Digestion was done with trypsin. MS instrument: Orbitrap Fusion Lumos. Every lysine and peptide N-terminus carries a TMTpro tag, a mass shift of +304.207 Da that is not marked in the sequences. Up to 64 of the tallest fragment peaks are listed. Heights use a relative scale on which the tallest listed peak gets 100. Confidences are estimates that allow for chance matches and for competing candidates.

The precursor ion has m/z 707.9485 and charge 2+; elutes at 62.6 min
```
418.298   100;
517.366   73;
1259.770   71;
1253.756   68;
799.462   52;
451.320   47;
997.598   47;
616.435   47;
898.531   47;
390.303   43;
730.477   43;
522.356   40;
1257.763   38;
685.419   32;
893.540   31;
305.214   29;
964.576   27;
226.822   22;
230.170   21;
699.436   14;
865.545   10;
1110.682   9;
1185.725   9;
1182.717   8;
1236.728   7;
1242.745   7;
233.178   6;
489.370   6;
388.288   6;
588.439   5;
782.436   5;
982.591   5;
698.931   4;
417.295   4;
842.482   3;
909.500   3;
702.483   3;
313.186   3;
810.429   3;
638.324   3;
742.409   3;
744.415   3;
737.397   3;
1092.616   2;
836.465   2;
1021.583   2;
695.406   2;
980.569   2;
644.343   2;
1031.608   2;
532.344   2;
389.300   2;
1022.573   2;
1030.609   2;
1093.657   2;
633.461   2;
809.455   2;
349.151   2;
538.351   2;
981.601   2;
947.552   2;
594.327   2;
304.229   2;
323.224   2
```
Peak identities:
305.214: tag ion
313.186: VVN internal
349.151: NYA internal
390.303: a1
418.298: b1
451.320: y1
489.370: a2
517.366: b2
522.356: y2
588.439: a3
616.435: b3
685.419: y3
699.436: prec-17^2+
702.483: a4
730.477: b4
782.436: y4-17
799.462: y4
865.545: a5
893.540: b5
898.531: y5
947.552: b6-17
964.576: b6
980.569: y6-17
997.598: y6
Sequences that fit:
- IVVNYAK (99%)
Modifications: only the fixed ones
Chemical formula: C54[13C]14H113N11[15N]4O16
Explained intensity: 68%
Precursor neutral mass: 1413.882 Da
Stretches of unproven order: none